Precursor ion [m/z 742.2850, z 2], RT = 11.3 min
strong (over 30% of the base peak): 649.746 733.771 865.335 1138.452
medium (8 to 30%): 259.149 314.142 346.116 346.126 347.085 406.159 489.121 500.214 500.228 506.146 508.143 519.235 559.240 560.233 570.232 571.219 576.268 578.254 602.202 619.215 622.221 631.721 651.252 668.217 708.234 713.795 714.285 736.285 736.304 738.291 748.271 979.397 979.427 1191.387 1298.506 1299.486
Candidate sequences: {"GQC(+57.02)C(+57.02)LEC(+57.02)GNEEK": 0.99}
Monoisotopic mass: 1482.5537 Da | Error: +1.1 ppm | Matched intensity: 62% | Cleavages seen: 7 of 11 | Source protein: DUF6985 domain-containing protein (BKM63_20095, A0A1J7CFD2)
Annotation: {"b3": 346.116, "b4-NH3": 489.121, "b4": 506.146, "y4": 519.235, "y5-NH3": 559.240, "y5": 576.268, "b5-NH3": 602.202, "y10++": 649.746, "parent-NH3++": 733.771, "y6": 736.285, "b6": 748.271, "y7": 865.335, "y9": 1138.452, "b10-NH3": 1191.387, "y10": 1298.506}

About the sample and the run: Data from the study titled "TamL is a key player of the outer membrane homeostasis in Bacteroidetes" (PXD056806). This sample is of Flavobacterium johnsoniae origin. The sample: medium: CYE medium. Enzyme: trypsin. The instrument was timsTOF Pro.